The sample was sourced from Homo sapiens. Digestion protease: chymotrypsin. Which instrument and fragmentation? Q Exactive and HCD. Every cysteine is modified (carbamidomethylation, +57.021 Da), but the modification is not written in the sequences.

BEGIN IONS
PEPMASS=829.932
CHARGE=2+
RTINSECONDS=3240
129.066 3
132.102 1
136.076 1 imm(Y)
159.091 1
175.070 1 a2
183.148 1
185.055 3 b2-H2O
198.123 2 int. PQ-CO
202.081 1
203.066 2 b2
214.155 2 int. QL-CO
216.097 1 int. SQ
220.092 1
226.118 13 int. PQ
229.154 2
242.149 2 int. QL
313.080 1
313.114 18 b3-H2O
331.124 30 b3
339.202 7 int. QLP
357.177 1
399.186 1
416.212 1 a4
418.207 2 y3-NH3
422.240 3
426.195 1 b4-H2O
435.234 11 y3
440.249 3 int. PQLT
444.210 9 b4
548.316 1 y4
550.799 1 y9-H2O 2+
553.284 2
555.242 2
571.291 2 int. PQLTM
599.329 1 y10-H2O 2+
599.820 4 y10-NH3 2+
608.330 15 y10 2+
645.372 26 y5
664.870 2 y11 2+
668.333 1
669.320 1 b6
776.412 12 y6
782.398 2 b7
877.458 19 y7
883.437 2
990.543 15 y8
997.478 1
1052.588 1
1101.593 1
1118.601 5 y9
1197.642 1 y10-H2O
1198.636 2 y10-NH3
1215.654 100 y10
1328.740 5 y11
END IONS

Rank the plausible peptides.
DSQLPQLTMPLPRY
Estimated confidence: secure